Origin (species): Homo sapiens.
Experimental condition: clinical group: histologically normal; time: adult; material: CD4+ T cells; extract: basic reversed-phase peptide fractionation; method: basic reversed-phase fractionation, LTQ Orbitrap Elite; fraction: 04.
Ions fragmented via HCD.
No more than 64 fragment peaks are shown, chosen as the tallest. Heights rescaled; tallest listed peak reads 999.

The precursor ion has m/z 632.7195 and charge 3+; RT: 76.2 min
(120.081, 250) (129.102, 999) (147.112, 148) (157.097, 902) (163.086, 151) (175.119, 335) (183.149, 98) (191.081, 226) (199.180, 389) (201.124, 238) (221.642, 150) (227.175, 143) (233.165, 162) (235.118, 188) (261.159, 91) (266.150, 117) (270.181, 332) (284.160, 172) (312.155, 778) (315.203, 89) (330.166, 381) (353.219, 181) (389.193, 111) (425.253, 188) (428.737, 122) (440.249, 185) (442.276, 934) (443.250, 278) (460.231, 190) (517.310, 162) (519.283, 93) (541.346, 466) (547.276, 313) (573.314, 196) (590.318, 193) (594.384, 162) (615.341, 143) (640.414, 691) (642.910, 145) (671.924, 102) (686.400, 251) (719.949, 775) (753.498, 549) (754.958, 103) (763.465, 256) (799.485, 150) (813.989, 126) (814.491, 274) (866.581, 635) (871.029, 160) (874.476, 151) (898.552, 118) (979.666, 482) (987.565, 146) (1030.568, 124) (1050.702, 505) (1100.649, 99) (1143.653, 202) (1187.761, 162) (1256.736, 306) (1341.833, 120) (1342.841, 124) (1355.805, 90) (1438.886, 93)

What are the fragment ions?
175.119: y1 +R
442.276: y4 +PLG
221.642: y4^2
541.346: y5 +V
640.414: y6 +V
753.498: y7 +L
866.581: y8 +L
979.666: y9 +L
1050.702: y10 +A
1187.761: y11 +H
594.384: y11^2
642.910: y12^2 +P
1341.833: y13 +G
1438.886: y14 +P
719.949: y14^2
763.465: y15^2 +S
813.989: y16^2 +T
157.097: b1 +[+43.0058]-L
270.181: b2 +L
1030.568: b10
1143.653: b11 +L
1256.736: b12 +L
1355.805: b13 +V
425.253: y4-NH3
754.958: y15-NH3^2
353.219: b3-H2O
440.249: b4-H2O
129.102: a1
199.180: LL-CO internal
227.175: LL internal
235.118: PH internal
389.193: PGPH internal
460.231: PGPHA internal
573.314: PGPHAL internal
1342.841: y13 13C

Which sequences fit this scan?
[+43.0058]-LLTSPGPHALLLVVPLGR
Probability: 0.99
Alternative assignments: none

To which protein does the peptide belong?
GTPase IMAP family member 4 (GIMAP4, Q9NUV9), residues 108 to 125.

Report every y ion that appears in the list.
y1, y4, y5, y6, y7, y8, y9, y10, y11, y12, y13, y14, y15 and y16.